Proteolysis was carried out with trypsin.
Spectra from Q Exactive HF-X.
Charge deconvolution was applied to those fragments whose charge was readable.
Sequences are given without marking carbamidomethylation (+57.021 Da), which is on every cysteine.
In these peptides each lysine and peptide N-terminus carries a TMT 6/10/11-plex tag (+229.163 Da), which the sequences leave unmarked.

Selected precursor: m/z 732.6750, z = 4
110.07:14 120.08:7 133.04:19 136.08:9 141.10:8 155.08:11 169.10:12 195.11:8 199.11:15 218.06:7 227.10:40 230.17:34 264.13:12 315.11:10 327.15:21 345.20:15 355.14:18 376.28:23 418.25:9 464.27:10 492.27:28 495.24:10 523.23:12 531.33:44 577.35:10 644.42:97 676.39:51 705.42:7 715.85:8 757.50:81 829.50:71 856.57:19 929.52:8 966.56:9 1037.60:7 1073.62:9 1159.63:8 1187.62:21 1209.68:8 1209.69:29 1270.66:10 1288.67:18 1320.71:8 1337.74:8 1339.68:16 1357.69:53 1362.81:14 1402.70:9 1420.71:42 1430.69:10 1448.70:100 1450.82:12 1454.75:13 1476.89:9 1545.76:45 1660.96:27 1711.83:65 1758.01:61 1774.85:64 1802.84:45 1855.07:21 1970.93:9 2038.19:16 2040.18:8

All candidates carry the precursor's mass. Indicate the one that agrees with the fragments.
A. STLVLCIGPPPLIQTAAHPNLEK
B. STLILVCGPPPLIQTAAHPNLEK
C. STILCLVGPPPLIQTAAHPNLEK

B, that is, STLILVCGPPPLIQTAAHPNLEK.

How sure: 99%
Peak labels: 110.07 [immonium H], 133.04 [immonium C(cam)], 230.17 [cleaved tag], 315.11 [CGP internal], 376.28 [y1], 418.25 [b2], 531.33 [b3], 644.42 [b4], 757.50 [b5], 829.50 [y5], 856.57 [b6], 966.56 [y6], 1037.60 [y7], 1073.62 [b8], 1209.68 [y9], 1320.71 [y10-NH3], 1337.74 [y10], 1450.82 [y11], 1660.96 [y13], 1758.01 [y14], 1855.07 [y15]